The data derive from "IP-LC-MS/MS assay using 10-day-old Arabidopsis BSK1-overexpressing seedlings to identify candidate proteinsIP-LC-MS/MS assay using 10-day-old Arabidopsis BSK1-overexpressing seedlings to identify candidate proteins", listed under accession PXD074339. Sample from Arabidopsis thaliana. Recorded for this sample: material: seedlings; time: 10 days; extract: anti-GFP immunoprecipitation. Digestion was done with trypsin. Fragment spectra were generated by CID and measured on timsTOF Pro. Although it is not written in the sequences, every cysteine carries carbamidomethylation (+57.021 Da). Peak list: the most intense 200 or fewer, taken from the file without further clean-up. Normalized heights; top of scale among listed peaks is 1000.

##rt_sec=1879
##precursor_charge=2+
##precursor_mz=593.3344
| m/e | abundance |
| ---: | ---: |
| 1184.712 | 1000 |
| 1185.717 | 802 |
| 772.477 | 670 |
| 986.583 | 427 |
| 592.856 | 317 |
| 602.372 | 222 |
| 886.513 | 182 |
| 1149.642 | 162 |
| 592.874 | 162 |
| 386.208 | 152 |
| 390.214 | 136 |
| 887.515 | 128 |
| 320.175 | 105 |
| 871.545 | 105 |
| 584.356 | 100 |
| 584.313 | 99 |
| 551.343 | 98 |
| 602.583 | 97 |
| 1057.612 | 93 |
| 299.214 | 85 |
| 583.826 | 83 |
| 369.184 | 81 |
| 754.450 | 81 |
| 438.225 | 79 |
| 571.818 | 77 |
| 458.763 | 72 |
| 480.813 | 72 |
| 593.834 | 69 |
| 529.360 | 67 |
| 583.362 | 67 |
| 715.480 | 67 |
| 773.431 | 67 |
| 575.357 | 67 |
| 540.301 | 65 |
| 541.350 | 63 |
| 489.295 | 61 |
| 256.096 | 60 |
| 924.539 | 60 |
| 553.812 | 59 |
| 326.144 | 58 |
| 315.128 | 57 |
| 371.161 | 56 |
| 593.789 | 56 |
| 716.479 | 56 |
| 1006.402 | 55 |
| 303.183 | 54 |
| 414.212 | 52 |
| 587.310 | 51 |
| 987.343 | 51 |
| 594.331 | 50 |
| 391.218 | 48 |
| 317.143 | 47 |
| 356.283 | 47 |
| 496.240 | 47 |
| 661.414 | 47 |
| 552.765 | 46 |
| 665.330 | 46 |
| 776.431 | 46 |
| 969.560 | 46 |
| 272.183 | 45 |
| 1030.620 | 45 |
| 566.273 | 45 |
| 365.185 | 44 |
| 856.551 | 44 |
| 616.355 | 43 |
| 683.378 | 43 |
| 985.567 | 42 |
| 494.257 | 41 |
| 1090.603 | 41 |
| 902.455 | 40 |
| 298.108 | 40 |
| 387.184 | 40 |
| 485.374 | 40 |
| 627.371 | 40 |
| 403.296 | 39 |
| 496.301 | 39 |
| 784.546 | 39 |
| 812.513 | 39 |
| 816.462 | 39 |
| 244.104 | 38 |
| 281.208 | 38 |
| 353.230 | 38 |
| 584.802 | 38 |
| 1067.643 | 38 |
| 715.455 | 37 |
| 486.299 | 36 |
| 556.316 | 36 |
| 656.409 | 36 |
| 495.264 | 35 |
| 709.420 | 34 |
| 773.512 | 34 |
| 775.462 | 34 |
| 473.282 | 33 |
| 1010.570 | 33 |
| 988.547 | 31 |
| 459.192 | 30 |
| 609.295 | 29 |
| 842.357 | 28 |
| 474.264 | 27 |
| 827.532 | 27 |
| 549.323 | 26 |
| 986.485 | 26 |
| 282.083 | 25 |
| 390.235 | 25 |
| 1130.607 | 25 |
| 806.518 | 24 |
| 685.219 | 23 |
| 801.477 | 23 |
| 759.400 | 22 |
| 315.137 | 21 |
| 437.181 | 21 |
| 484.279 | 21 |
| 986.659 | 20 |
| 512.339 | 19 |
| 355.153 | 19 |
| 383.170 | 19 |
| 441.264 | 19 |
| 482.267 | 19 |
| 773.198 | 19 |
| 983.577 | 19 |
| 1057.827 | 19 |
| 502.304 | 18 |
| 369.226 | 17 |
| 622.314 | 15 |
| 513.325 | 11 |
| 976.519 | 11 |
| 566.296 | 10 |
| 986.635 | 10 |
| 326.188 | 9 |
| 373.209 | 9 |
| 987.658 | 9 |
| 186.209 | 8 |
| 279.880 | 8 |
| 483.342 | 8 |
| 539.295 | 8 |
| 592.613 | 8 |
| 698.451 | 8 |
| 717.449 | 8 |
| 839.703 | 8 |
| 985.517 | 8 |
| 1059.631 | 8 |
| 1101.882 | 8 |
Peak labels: 303.183 y2 +QR, 390.214 y3 +S, 602.372 y5 +LV, 715.455 y6 +L, 772.477 y7 +G, 871.545 y8 +V, 986.583 y9 +D, 315.128 b3 +AQD, 584.313 b6 +VGL, 584.356 y5-H2O, 969.560 y9-NH3, 298.108 b3-NH3, 566.296 b6-H2O, 556.316 a6, 391.218 y3 M+1
Peptide: AQDVGLLVSQR, high
PTMs: none; Molecular formula: C50H88N16O17; Calculated mass: 1184.6513 Da; Mass error: +2.5 ppm; Neutral mass: 1184.654 Da